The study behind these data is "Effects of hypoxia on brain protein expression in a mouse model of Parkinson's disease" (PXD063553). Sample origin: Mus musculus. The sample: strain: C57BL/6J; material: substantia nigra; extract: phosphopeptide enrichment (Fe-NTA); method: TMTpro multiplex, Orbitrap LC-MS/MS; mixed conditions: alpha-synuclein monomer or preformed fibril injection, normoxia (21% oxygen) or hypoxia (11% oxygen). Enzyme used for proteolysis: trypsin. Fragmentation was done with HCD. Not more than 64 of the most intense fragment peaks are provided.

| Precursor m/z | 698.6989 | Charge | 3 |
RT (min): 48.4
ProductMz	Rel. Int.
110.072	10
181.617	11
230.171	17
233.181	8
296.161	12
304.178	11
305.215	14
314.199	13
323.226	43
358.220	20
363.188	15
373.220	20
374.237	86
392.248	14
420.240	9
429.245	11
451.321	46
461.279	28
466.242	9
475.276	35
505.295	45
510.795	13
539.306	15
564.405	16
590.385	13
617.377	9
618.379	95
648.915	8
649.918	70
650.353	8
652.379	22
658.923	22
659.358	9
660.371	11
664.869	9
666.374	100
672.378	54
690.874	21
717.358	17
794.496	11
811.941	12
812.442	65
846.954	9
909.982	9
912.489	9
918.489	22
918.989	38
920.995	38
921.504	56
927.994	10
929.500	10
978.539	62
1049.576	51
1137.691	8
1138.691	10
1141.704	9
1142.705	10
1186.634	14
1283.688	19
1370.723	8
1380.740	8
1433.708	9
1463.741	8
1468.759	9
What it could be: {"(+304.21)-S(+79.97)PRPDSFETEIK(+304.21)": 0.90}
Modifications: a TMTpro tag on the N-terminus, phosphorylation on S1 and a TMTpro tag on K12
Chemical formula: C77[13C]14H147N18[15N]4O31P
Calculated monoisotopic mass: 2093.0691 Da
Precursor error: +2.7 ppm
Measured neutral mass: 2093.075 Da
Order not fixed by the main ion series: P2-R3, P4-E8, T9-E10
Peak annotations: 451.321: y1, 564.405: y2, 363.188: b3 2+, 305.215: cleaved tag, 314.199: b3-H3PO4 2+, 811.941: y11 2+, 794.496: y4, 420.240: b5-H3PO4 2+